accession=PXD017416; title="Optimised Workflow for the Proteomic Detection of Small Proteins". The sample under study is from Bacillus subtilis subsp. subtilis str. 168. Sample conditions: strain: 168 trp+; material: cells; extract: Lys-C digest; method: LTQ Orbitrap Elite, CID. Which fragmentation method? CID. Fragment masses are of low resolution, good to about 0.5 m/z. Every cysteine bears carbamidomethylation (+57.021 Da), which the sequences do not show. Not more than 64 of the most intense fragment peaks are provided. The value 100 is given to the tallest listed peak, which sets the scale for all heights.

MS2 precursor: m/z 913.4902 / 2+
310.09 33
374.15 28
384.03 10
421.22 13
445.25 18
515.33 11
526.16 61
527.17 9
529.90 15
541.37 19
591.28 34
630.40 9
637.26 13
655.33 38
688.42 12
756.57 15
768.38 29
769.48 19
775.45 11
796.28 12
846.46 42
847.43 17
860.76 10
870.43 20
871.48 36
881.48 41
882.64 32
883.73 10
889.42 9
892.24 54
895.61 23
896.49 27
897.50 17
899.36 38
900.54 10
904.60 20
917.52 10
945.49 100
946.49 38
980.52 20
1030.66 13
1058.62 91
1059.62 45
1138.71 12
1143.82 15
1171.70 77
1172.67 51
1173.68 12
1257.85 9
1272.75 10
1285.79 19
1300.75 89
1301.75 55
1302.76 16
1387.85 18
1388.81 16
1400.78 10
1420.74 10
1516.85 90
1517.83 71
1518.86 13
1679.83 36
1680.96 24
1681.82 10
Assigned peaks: 310.09 (y2) | 421.22 (y3-H2O) | 526.16 (y4 or y9(2+)) | 529.90 (b10(2+)) | 541.37 (b5) | 637.26 (y5-H2O) | 655.33 (y5) | 688.42 (b6) | 768.38 (y6) | 775.45 (b7) | 846.46 (b8) | 847.43 (b8+i) | 881.48 (y7) | 904.60 (prec-H2O(2+)) | 917.52 (a9) | 945.49 (b9) | 946.49 (b9+i) | 980.52 (y8) | 1030.66 (a10) | 1058.62 (b10) | 1059.62 (b10+i) | 1138.71 (y10) | 1171.70 (b11) | 1172.67 (b11+i) | 1272.75 (a12) | 1285.79 (y11) | 1300.75 (b12) | 1301.75 (b12+i) | 1387.85 (b13) | 1388.81 (b13+i) | 1400.78 (y12) | 1516.85 (b14) | 1517.83 (b14+i) | 1679.83 (b15) | 1680.96 (b15+i)
Interpretation: AVVRDFSAVLLESEYK 99%
PTMs: none; Formula: C83H132N20O26; Calculated monoisotopic mass: 1824.9622 Da; Precursor error: +2.0 ppm; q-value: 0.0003; Residues the ladder does not order: A1-R4